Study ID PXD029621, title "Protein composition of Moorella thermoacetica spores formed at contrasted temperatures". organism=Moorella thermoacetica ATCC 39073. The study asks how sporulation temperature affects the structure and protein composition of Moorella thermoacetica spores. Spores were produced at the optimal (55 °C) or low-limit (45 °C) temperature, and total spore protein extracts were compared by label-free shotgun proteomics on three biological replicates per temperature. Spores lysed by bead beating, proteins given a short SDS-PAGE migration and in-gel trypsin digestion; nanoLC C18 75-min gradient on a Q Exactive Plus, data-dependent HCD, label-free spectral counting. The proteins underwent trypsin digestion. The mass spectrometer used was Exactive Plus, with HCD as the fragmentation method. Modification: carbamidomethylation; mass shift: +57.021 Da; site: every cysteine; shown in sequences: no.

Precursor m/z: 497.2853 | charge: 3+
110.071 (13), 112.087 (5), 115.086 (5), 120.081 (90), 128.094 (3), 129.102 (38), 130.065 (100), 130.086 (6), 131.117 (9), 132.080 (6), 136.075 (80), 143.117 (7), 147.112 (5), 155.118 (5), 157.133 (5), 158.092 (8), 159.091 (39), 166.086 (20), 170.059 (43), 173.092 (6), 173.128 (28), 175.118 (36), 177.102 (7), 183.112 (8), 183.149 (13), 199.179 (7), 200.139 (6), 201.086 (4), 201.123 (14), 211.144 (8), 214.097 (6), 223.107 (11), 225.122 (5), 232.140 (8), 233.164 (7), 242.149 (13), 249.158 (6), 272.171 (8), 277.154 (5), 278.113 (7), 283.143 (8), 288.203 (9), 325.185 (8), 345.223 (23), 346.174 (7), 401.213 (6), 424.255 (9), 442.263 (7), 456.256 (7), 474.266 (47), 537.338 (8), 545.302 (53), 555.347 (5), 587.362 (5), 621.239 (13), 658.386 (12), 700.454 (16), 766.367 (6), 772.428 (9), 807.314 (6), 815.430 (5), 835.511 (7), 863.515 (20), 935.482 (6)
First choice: LQTVLYNLAEAVR 0.99
Formula: C67H112N18O20; Mass error: +2.7 ppm; Matched intensity: 34%; Bond coverage: 9 of 12; Measured neutral mass: 1488.834 Da
Peak assignments:
112.087 → imm R-NH3
136.075 → imm Y
158.092 → y1-NH3
175.118 → y1
225.122 → b2-NH3
242.149 → b2
325.185 → b3-H2O
345.223 → y3
424.255 → b4-H2O
442.263 → b4
456.256 → y4-H2O
474.266 → y4
537.338 → b5-H2O
545.302 → y5
555.347 → b5
658.386 → y6
772.428 → y7
815.430 → b7-NH3
935.482 → y8